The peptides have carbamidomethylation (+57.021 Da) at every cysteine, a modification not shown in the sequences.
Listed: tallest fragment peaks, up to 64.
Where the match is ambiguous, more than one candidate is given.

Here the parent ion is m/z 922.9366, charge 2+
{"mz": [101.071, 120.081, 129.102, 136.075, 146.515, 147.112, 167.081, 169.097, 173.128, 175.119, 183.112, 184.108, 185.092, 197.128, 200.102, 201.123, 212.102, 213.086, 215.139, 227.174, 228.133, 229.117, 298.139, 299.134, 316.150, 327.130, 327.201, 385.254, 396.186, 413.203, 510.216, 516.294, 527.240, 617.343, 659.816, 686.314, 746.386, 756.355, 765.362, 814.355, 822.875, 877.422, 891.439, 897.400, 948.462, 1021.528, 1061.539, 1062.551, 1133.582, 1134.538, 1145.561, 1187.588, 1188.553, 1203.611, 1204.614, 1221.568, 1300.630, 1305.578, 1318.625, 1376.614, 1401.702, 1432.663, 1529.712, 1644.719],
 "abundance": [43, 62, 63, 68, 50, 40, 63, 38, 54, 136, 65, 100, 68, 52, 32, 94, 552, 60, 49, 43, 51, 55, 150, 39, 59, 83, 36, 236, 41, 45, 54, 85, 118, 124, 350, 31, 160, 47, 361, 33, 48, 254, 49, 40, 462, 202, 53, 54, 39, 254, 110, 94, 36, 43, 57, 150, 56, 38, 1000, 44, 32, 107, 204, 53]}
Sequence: VTDPNPSWAMETMPLR
Reliability: 99%
Molecular formula: C80H125N21O25S2 | Intensity explained: 77% | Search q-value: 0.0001 | Protein match: Galactose oxidase-like Early set domain-containing protein (AXG93_4804s1150, A0A176VMA7) | Location: 323-338 | Taxon: Marchantia polymorpha | Neutral mass: 1843.859 Da | Residues the ladder does not order: V1-T2, P14-L15
Ion assignments:
- int PS-H2O, 167.081
- a2, 173.128
- y1, 175.119
- b2-H2O, 183.112
- int PN-CO, 184.108
- int PS, 185.092
- b2, 201.123
- int PN, 212.102
- int DP, 213.086
- b3-H2O, 298.139
- int NPS, 299.134
- b3, 316.150
- int DPN, 327.130
- y3, 385.254
- int PNPS, 396.186
- b4, 413.203
- b5-NH3, 510.216
- y4, 516.294
- b5, 527.240
- y5, 617.343
- y11++, 659.816
- y6, 746.386
- y13-H2O++, 756.355
- y13++, 765.362
- y14-NH3++, 814.355
- y14++, 822.875
- y7, 877.422
- b8, 897.400
- y8, 948.462
- y9, 1134.538
- y10, 1221.568
- y11, 1318.625
- y12, 1432.663
- y13, 1529.712

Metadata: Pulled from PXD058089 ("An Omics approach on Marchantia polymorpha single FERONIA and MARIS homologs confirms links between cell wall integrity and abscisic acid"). The specimen is from Marchantia polymorpha. Sample details: run type: fraction series; material: thallus with rhizoids; pooled conditions: Tak-1, Tak-2, Mpfer-1, Mpmri-1; extract: strong cation exchange fractionation; fraction: SCX fraction 5. The enzyme used for digestion was trypsin. MS instrument: Q Exactive Plus | fragmentation: HCD.